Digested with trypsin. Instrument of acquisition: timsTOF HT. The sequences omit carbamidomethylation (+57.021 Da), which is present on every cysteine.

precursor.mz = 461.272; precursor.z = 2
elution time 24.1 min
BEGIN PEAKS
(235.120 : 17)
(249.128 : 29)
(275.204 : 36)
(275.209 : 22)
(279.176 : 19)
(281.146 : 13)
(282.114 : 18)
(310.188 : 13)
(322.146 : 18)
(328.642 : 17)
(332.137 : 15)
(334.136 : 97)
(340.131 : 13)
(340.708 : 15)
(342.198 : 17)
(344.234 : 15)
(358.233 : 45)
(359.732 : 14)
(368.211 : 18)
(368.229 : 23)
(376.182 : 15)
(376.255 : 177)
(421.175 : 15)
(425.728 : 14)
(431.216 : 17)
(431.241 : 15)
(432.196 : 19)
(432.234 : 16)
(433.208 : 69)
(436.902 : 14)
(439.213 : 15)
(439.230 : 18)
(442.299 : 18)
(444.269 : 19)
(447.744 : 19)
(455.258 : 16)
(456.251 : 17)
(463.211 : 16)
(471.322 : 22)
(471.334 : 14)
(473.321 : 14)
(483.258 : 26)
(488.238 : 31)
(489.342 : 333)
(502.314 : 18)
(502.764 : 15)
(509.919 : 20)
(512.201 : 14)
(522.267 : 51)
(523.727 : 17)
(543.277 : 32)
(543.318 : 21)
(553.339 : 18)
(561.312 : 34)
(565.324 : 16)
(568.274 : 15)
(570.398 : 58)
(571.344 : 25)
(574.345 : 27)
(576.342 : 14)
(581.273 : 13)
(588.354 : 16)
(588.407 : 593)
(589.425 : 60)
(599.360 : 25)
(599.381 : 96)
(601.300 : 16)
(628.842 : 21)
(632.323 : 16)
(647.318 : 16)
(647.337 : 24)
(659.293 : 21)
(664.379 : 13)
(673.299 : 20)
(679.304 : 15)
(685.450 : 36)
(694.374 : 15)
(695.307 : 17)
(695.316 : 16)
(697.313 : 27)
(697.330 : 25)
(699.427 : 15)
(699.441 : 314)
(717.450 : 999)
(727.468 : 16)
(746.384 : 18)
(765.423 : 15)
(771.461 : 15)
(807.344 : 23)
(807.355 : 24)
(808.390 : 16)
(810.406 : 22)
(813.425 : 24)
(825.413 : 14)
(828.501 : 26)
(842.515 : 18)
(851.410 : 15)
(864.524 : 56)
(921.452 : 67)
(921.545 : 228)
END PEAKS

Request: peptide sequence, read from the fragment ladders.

The neutral mass calculated from the precursor m/z 461.272 and charge 2+ is 920.529 Da.

y ladder, starting at 19.018 for water plus a proton, read from the C-terminus:
y2 275.209: +256.191 = maybe K + K
y3 376.255: +101.046 = T
y4 489.342: +113.087 = L/I
y5 588.407: +99.065 = V
y6 717.450: +129.043 = E
y7 864.524: +147.074 = F
Intact peptide (MH+) less the final y ion: 57.01 = G

From the N-terminus, the b series, with one proton (1.007) as its origin:
b? 334.136: +333.129 = a mass that would fit F + W, or M(+15.99) + W
b? 433.208: +99.072 = V
b? 647.337: +214.129 = a mass that would fit L/I + T
Last b ion to MH+ minus water: 256.19 = maybe K + K

Result: GFEVLT[256.191], incomplete where a mass is shown. Each L may be isoleucine.

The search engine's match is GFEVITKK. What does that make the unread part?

256.191: KK, 256.190 by calculation
The whole peptide comes to 920.533 Da, against 920.529 measured.

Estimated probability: 99%
Peak annotations:
- 717.450: y6
- 588.407: y5
- 489.342: y4
- 699.441: y6-18
- 921.545: parent
- 376.255: y3
- 334.136: b3
- 433.208: b4
- 570.398: y5-18
- 864.524: y7
- 647.337: b6
- 275.209: y2
- 442.299: VITK internal
- 471.334: y4-18